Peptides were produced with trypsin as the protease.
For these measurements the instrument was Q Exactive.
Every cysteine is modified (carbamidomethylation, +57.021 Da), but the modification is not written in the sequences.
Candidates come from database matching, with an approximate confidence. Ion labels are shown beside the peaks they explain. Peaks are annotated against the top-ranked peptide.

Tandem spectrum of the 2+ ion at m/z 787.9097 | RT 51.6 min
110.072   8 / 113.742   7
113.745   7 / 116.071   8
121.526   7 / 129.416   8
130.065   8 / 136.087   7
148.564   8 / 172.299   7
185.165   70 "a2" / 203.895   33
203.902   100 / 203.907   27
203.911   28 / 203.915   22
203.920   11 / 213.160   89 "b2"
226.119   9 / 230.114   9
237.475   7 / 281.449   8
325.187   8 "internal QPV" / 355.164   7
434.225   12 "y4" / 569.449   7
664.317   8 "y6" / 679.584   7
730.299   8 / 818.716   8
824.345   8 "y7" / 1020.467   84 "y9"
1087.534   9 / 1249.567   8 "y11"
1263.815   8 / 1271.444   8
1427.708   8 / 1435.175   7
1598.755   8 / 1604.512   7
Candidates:
1. IVLTQPVCTETGEK: 90%
Elemental formula: C67H115N17O24S; Theoretical neutral mass: 1573.8022 Da; Precursor mass error: +1.7 ppm; Backbone bonds with an ion: 6 of 13; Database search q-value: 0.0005; Residues the ladder does not order: I1-V2, T4-Q5, P6-V7, T9-E10, T11-K14